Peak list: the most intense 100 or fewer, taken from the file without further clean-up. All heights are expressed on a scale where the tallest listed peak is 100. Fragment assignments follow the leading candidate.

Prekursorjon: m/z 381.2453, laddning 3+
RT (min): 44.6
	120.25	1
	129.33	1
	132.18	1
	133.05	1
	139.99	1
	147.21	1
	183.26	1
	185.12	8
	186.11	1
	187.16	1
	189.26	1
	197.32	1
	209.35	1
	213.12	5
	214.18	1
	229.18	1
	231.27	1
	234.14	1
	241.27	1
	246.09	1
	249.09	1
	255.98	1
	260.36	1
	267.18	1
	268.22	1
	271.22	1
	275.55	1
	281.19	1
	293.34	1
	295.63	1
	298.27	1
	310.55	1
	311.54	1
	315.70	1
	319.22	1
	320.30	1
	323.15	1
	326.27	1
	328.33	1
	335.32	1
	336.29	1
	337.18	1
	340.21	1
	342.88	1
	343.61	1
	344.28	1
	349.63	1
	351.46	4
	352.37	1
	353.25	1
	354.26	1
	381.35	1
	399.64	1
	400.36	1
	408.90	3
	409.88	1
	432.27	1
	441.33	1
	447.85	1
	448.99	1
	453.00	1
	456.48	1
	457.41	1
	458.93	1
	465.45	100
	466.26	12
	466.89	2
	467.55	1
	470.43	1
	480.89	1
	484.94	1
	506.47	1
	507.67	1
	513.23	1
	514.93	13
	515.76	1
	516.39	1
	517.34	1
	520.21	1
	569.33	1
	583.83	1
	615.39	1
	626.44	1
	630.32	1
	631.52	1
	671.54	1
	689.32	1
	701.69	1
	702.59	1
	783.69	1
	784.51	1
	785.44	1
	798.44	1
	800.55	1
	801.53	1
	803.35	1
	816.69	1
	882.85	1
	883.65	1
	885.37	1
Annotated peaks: {"465.45": "y8++", "514.93": "y9++", "213.12": "b2", "185.12": "a2"}
Proposed peptide: IVERAAAKRK (confidence 0.60); or something else (confidence 0.40)
Precursor neutral mass: 1140.714 Da

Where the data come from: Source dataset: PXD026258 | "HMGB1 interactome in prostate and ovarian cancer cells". Organism(s): Homo sapiens. Peptides were produced with trypsin as the protease. Instrument used: LTQ Orbitrap Velos. Fragmentation used: CID. The fragment scans are low resolution (about ±0.5 m/z).